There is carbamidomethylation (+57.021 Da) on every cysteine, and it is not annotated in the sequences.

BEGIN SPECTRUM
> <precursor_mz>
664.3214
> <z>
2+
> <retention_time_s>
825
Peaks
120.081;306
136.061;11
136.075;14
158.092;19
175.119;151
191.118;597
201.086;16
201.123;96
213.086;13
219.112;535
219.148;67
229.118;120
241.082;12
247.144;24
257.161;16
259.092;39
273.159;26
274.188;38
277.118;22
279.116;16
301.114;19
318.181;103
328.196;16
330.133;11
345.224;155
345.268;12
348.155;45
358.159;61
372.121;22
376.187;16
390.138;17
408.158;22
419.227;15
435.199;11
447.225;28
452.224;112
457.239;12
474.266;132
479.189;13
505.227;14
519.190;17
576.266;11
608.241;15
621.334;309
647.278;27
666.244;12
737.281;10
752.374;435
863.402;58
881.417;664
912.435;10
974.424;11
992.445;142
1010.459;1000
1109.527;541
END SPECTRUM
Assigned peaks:
Imm-F	120.08
y1-NH3	158.09
y1	175.12
a2	191.12
int(EA)	201.09
int(VE-CO)	201.12
b2	219.11
int(FV-CO)	219.15
int(VE)	229.12
int(EE-H2O)	241.08
int(FV)	247.14
y2-NH3	257.16
int(EE)	259.09
y2	274.19
int(FE)	277.12
int(MF)	279.12
b3	318.18
y3-NH3	328.20
y3	345.22
int(FEA)	348.16
int(VEE)	358.16
int(FVE)	376.19
int(EMF)	408.16
a4	419.23
b4	447.23
y4-NH3	457.24
y4	474.27
int(FVEE)	505.23
b5	576.27
y5	621.33
y6	752.37
y7-H2O	863.40
y7	881.42
y8-H2O	992.45
y8	1010.46
y9	1109.53
Call: AFVEEMFEAVR
Chance of being right: 99%
Could also be: none in contention
Modifications: none
Chemical formula: C60H90N14O18S
Calculated mass: 1326.6278 Da
Intensity explained: 94%
Cleavages seen: 9 of 10
Precursor neutral mass: 1326.628 Da
Order taken from the database: A1-F2

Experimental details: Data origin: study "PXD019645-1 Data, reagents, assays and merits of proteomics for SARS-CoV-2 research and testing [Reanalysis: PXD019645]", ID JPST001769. For digestion, trypsin was used. The mass spectrometer was Orbitrap Fusion Lumos.